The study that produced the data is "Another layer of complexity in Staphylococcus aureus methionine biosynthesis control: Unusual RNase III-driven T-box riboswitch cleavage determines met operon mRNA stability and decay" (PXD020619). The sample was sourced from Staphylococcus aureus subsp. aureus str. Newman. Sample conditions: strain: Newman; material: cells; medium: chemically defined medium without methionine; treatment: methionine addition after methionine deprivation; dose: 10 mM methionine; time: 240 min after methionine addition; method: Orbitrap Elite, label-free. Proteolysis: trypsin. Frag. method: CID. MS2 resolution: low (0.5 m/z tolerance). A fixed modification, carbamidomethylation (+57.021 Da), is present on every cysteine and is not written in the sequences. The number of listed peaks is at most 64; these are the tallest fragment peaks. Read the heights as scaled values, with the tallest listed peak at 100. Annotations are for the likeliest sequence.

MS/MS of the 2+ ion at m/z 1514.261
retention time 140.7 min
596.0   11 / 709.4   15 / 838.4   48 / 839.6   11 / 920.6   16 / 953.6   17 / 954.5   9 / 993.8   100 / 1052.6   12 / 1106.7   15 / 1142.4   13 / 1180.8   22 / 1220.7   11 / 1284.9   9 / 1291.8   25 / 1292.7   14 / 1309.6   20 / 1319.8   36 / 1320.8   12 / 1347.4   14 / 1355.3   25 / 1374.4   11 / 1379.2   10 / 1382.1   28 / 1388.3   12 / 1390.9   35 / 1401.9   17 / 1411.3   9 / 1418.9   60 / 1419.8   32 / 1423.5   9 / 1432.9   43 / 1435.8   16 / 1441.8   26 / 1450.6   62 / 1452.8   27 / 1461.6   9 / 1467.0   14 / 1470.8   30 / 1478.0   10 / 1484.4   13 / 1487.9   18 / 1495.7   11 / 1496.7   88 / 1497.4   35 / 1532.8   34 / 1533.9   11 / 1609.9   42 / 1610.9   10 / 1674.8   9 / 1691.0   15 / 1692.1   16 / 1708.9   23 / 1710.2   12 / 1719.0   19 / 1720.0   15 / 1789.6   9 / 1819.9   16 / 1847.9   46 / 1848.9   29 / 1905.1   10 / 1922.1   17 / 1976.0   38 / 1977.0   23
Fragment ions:
709.4 → y6
838.4 → y7
953.6 → y8
1052.6 → y9
1180.8 → y10
1309.6 → y11
1495.7 → y12
1609.9 → y13
1708.9 → y14
1922.1 → y16
920.6 → b8
1106.7 → b9
1220.7 → b10
1319.8 → b11
1418.9 → b12
1532.8 → b13
1847.9 → b15
1976.0 → b16
1355.3 → b22++
1390.9 → b23++
1819.9 → a15
1691.0 → y14-H2O or a14
839.6 → y7 13C
954.5 → y8 13C
1320.8 → b11 13C
1419.8 → b12 13C
1533.9 → b13 13C
1610.9 → y13 13C
1848.9 → b15 13C
1977.0 → b16 13C
Best hit: RPDYIGAFWNVVNWEKVDELYNATK [secure, 99%]
PTMs: none | Formula: C141H203N35O40 | Calculated mass: 3026.4927 Da | Share of listed intensity explained: 48% | Bonds covered: 14 of 24 | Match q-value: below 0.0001 | Taxon: Staphylococcus aureus